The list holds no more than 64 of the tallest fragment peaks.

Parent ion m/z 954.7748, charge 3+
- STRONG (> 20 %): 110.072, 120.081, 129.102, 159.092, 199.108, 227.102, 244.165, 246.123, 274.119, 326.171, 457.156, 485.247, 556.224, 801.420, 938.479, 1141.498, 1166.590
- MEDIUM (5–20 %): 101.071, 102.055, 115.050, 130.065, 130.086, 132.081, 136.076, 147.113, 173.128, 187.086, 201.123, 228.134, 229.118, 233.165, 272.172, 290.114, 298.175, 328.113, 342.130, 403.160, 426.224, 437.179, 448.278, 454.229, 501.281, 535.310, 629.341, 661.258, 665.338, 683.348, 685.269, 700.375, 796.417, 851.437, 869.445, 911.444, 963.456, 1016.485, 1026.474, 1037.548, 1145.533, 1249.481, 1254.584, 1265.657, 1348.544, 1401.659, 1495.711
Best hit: SWEEEEDSKEVLFLDDDNFSSTLK (highly likely)
PTMs: none
Elemental formula: C125H184N28O49
Monoisotopic mass: 2861.2767 Da
Precursor mass error: +9.0 ppm
Bond coverage: 13 of 23
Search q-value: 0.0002
Fragment matches:
* 120.081 = imm(F)
* 274.119 = b(2)
* 246.123 = a(2)
* 1141.498 = y(10)
* 159.092 = imm(W)
* 129.102 = y(1)-H2O
* 1254.584 = y(11)
* 147.113 = y(1)
* 535.310 = y(5)
* 1026.474 = y(9)
* 1401.659 = y(12)
* 1249.481 = b(10)
* 796.417 = y(7)
* 448.278 = y(4)
* 102.055 = imm(E)
* 1348.544 = b(11)
* 403.160 = b(3)
* 911.444 = y(8)
* 130.086 = y(1)-NH3

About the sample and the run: Material from Drosophila melanogaster was analysed. enzyme=trypsin. The fragmentation method was HCD, and the measurements were made on Q Exactive.